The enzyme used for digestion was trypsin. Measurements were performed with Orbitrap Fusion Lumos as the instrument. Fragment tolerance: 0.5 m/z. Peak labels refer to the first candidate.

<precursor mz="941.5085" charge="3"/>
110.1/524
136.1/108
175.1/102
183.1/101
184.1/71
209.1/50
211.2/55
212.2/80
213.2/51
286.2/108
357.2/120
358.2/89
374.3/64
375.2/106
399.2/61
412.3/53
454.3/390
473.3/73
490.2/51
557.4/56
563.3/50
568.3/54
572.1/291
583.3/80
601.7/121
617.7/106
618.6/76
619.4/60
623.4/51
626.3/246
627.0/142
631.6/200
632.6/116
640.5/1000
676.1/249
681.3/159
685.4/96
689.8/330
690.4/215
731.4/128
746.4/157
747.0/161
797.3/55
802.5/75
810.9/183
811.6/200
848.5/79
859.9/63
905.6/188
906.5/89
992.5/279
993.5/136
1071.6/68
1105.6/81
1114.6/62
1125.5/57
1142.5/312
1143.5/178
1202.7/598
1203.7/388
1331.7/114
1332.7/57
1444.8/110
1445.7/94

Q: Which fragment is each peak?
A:
y1 175.1
y3 374.3
y4 473.3
y6 685.4
y7 848.5
y8 905.6
y9 992.5
y10 1105.6
y11 1202.7
y12 1331.7
y13 1444.8
b2 212.2
b3 375.2
b6 731.4
b9 1142.5
b9²⁺ 572.1
b10²⁺ 640.5
b11²⁺ 689.8
b12²⁺ 746.4
b13²⁺ 810.9
y2-NH3 286.2
b5-H2O 557.4
b9-NH3 1125.5
a9 1114.6
y3-NH3 or b3-H2O 357.2
H immonium 110.1
Y immonium 136.1
y8 iso1 906.5
y9 iso1 993.5
b9 iso1 1143.5
y11 iso1 1203.7
y12 iso1 1332.7
y13 iso1 1445.7

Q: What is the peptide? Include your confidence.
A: NPYSIRPWQHVLEPLSGYIVVAQR
Estimated confidence: 0.99

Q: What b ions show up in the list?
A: b2, b3, b6, b9, b10, b11, b12 and b13.

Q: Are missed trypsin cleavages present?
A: None.

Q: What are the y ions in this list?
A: y1, y3, y4, y6, y7, y8, y9, y10, y11, y12 and y13.

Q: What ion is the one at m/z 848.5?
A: Identity of m/z 848.5: y7 - the last 7 residues (YIVVAQR), charge 1+.